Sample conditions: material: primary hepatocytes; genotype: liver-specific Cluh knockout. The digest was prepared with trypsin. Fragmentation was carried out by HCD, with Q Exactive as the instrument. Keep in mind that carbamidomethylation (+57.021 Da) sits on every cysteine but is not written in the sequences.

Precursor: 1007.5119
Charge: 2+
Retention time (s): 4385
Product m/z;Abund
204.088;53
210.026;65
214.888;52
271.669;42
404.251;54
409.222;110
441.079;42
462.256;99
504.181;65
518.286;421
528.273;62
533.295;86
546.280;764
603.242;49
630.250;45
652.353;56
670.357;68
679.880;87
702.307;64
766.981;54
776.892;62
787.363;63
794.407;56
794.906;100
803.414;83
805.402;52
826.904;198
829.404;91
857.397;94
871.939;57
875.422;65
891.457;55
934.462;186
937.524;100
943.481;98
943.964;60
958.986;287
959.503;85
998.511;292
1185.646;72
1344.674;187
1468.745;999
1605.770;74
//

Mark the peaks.
462.256: y4, 533.295: y5 +A, 670.357: y6 +H, 937.524: y9 +PAV, 1185.646: y11 +FT, 1468.745: y14 +PAD, 803.414: y15^2 +H, 871.939: y16^2 +H, 409.222: b4, 546.280: b5 +H, 829.404: b8 +PAD, 1344.674: b13, 776.892: b15^2 +HA, 934.462: b18^2 +SLD, 652.353: y6-H2O, 794.407: y15-H2O^2, 794.906: y15-NH3^2, 528.273: b5-H2O, 518.286: a5, 998.511: precursor-H2O^2

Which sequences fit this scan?
1. LASHHPADFTPAVHASLDK [confident]

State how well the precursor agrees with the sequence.
The calculated value is m/z 1007.5107, and the resulting error is +1.2 ppm.

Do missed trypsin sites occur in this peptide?
Missed cleavages: none.

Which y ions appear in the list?
y4, y5, y6, y9, y11, y14, y15 and y16.

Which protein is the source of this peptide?
Hemoglobin subunit alpha (Hba, P01942), residues 110 to 128 (not unique: other genes encoding it, 5).